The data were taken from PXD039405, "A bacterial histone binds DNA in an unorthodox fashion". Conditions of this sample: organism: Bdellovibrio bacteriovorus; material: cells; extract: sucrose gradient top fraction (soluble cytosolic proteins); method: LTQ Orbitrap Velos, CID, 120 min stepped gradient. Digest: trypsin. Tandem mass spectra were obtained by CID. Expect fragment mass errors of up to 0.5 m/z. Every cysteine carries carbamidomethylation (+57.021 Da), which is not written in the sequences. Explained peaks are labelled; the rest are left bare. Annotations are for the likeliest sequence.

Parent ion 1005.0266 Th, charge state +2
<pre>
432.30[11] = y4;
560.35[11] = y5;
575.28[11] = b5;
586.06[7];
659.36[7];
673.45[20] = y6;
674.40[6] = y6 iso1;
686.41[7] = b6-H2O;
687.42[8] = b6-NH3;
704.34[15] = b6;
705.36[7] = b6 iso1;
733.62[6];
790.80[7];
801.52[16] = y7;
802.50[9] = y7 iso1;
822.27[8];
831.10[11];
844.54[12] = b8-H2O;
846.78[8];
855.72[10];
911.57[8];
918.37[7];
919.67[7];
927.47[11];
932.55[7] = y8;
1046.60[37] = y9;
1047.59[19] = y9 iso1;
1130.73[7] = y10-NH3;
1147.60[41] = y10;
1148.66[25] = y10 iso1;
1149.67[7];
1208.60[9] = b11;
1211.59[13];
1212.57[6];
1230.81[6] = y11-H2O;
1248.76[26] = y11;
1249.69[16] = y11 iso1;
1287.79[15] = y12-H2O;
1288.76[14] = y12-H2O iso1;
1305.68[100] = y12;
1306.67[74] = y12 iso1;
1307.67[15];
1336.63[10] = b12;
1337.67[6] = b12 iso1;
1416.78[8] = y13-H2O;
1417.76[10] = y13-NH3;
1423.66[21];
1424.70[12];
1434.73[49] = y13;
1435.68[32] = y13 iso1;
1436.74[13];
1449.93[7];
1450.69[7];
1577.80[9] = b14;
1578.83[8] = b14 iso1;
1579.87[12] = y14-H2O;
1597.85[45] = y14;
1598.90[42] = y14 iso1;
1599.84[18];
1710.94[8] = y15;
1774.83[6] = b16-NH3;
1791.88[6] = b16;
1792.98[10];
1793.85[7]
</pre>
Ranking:
- IGQIYEGTTNMQLQTIAK (almost certain, 99%)
Mods: none | Formula: C87H145N23O29S | Error: +4.3 ppm | Explained intensity: 77% | Bonds covered: 13 of 17 | Measured neutral mass: 2008.039 Da | Residues whose order the peaks leave open: I1-Q3, T15-I16, A17-K18